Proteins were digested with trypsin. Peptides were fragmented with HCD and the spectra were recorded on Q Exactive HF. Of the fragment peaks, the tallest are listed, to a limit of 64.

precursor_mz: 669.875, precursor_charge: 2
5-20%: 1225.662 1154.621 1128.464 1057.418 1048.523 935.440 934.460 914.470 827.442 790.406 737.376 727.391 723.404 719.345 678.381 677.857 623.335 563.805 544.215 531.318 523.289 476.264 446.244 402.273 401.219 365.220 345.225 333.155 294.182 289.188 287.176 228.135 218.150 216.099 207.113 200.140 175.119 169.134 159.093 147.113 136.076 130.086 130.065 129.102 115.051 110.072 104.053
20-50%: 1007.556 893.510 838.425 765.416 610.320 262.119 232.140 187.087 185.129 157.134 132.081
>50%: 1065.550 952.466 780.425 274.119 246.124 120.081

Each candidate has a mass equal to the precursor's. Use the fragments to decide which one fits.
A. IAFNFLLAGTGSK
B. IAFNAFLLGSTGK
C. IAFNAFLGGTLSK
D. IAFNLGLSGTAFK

The answer is IAFNLGLSGTAFK, option D. The number of matched b and y ions is 7 for A, 7 for B, 7 for C and 13 for D.

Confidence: confident
Peak identities:
  780.43 y8
  120.08 imm(F)
  185.13 b2
  157.13 a2
  893.51 y9
  610.32 y6
  1007.56 y10
  129.10 y1-18
  147.11 y1
  333.16 int. AFN
  1154.62 y11
  723.40 y7
  523.29 y5
  446.24 b4
  294.18 y2
  1225.66 y12
  365.22 y3
  130.09 y1-17
Probably co-isolated: SWINTNFMIGR, charge 2, m/z 669.84; its peaks: y1 175.12, y2 232.14, b2 274.12, y3 345.23, y4 476.26, y5 623.34, y6 737.38, y7 838.43, y8 952.47, y9 1065.55